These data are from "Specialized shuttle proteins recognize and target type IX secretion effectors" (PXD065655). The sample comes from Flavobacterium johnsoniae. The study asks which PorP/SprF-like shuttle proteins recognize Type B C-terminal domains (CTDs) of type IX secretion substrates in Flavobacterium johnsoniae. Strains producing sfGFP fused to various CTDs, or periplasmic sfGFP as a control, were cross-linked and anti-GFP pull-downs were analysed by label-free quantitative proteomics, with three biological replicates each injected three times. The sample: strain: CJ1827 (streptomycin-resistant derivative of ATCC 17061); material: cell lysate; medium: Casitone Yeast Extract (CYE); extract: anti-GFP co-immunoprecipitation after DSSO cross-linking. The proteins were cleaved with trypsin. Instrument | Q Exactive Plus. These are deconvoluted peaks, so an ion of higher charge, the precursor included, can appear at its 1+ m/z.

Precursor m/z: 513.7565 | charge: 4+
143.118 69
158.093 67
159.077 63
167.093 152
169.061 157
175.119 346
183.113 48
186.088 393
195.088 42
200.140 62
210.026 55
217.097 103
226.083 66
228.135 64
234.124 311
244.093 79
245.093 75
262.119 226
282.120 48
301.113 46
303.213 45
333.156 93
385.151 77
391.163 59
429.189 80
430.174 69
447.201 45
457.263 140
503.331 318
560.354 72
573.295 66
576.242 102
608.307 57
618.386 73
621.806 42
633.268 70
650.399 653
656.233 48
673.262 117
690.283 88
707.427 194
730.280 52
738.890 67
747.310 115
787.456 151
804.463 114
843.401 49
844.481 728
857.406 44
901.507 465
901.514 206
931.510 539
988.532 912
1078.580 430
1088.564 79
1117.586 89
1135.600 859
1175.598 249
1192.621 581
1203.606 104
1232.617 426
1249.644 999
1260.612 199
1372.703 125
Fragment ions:
y(1) +R 175.119
y(2) +K 303.213
y(4) +SL 503.331
y(5) +F 650.399
y(6) +H(+57.02) 844.481
y(7) +G 901.507
y(8) +S 988.532
y(9) +F 1135.600
y(10) +N 1249.644
y(12)^2 +NI 738.890
b(2) +AN 186.088
b(3) +F 333.156
b(4) +N 447.201
b(5) +E 576.242
b(6) +N 690.283
y(3)-17^2 200.140
y(9)-18 1117.586
y(10)-17 1232.617
b(2)-17 169.061
b(4)-18 429.189
b(4)-17 430.174
b(6)-17 673.262
a(2) 158.093
internal NE-18 226.083
internal NI 228.135
internal NF-28 234.124
internal NE 244.093
internal NF 262.119
internal FNE 391.163
Match: ANFNENINFSGH(+57.02)FSLKR
Match probability: 30%
Not ruled out: ANFNE(+57.02)NINFSGHFSLKR 20%; anything else 50%
Observed mass: 2050.997 Da